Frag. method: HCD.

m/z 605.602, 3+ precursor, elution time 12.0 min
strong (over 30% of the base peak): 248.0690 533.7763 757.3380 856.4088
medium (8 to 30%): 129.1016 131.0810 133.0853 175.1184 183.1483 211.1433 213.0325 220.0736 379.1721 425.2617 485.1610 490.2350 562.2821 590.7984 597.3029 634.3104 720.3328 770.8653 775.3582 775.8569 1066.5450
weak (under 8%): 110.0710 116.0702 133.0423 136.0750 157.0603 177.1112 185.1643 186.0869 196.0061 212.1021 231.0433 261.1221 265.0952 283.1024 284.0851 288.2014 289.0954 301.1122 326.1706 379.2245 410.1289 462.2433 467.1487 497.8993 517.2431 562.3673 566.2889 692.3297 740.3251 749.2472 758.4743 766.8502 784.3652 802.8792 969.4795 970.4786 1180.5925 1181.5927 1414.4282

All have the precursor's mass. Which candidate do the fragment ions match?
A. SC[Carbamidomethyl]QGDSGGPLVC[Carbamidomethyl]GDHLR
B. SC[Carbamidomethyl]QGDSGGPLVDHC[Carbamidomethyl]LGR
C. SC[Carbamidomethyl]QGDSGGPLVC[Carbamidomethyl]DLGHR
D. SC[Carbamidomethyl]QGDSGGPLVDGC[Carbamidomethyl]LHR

The peptide is SC[Carbamidomethyl]QGDSGGPLVC[Carbamidomethyl]GDHLR (A). Matched b and y fragment ions: 18 for A, 15 for B, 16 for C and 16 for D.

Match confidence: firm
Identified fragments:
ion	m/z
y6	757.3380
b2	248.0690
y7	856.4088
y9²⁺	533.7763
y5	597.3029
y3	425.2617
y15-NH3²⁺	775.8569
y14²⁺	720.3328
y1	175.1184
y15-H2O²⁺	775.3582
a2	220.0736
y6²⁺	379.1721
y9	1066.5450
y10²⁺	562.2821
y12²⁺	634.3104
internal PL-CO	183.1483
y11²⁺	590.7984
internal PL	211.1433
internal GGP	212.1021
y6-NH3	740.3251
y2	288.2014
imm(C(cam))	133.0423
y15²⁺	784.3652
internal QG	186.0869
imm(H)	110.0710
b8	749.2472
internal C[Carbamidomethyl]Q	289.0954
internal QGD	301.1122
y11 isotope	1181.5927
y11	1180.5925
y8 isotope	970.4786
y8	969.4795